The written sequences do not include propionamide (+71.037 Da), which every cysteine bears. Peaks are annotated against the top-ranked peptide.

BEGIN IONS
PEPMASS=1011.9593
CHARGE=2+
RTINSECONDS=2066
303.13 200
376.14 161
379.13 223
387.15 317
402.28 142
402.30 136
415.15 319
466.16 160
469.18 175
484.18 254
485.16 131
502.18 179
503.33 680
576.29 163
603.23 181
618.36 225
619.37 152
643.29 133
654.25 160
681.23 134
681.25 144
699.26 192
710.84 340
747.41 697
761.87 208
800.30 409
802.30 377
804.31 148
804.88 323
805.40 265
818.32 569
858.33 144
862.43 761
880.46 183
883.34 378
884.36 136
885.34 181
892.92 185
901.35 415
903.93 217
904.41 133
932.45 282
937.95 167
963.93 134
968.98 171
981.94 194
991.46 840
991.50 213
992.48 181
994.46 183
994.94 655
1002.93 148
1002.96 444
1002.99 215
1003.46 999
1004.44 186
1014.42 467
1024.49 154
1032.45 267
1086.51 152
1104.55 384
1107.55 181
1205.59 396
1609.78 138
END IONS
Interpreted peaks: [(402.28, "y3 +KVR"), (503.33, "y4 +T"), (618.36, "y5 +D"), (747.41, "y6 +E"), (862.43, "y7 +D"), (991.46, "y8 +E"), (1104.55, "y9 +I"), (1205.59, "y10 +T"), (710.84, "y12(2+) +NT"), (804.88, "y14(2+) +ST"), (415.15, "b4"), (502.18, "b5 +S"), (603.23, "b6 +T"), (818.32, "b8 +NT"), (1032.45, "b10 +TI"), (903.93, "y16-H2O(2+)"), (904.41, "y16-NH3(2+)"), (699.26, "b7-H2O"), (800.30, "b8-H2O"), (901.35, "b9-H2O"), (1014.42, "b10-H2O"), (1002.96, "precursor-H2O(2+)"), (1003.46, "precursor-NH3(2+)"), (303.13, "int(STN)")]
Top hit: (-18.01)-ESSESTNTTIEDEDTKVR
Confidence: about even

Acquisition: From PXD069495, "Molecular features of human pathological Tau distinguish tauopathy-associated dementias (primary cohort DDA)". Biological source: Homo sapiens. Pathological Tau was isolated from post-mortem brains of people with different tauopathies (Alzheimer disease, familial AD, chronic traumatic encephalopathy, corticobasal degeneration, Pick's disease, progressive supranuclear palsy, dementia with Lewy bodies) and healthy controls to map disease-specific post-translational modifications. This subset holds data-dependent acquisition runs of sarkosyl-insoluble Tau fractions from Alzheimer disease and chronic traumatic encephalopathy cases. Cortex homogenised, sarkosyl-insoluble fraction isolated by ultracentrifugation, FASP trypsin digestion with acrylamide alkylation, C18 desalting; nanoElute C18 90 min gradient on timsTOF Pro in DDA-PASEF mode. Sample details: material: cerebral cortex; clinical group: Alzheimer disease; extract: sarkosyl-insoluble fraction. Proteolytic enzyme: trypsin. What were the spectra measured on? timsTOF Pro.